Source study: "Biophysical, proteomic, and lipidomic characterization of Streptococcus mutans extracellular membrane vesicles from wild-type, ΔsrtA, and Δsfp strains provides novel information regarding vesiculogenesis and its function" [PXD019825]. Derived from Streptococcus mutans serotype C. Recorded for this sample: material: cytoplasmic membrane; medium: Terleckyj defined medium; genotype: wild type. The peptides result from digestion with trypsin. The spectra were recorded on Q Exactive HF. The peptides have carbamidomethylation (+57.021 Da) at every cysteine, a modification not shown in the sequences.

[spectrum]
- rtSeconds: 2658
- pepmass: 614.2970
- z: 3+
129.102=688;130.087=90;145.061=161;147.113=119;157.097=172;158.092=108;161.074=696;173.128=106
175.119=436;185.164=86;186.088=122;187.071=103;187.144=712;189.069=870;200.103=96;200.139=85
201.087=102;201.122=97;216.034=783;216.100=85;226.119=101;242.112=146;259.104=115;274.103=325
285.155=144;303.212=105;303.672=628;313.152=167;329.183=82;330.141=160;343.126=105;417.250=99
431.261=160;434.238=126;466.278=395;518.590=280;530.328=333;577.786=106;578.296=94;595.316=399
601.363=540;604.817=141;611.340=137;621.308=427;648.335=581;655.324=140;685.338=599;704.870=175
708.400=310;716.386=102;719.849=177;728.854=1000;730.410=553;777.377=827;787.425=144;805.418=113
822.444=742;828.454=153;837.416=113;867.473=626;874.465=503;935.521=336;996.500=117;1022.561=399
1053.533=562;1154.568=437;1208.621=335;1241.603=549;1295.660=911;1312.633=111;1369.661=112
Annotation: 175.119 y1, 431.261 y3, 530.328 y4, 601.363 y5, 730.410 y6, 867.473 y7, 434.238 y7²⁺, 996.500 y8, 1053.533 y9, 1154.568 y10, 577.786 y10²⁺, 1241.603 y11, 621.308 y11²⁺, 1312.633 y12, 1369.661 y13, 685.338 y13²⁺, 728.854 y14²⁺, 777.377 y15²⁺, 518.590 y15³⁺, 189.069 b2, 158.092 y1-NH3, 719.849 y14-H2O²⁺, 161.074 a2, 145.061 int. SG, 187.071 int. GE, 201.087 int. EA, 242.112 int. PSG, 313.152 int. PSGA
Sequence: GMVPSGASTGEHEAVE[Methyl]LR 85%
Elemental formula: C76H125N23O28S | Monoisotopic mass: 1839.8785 Da | Precursor mass error: -5.1 ppm | Backbone bonds with an ion: 15 of 17 | From protein: Enolase (eno, Q8DTS9) | Location: 35-52 | Organism: Streptococcus mutans | Order taken from the database: G1-M2, E16-L17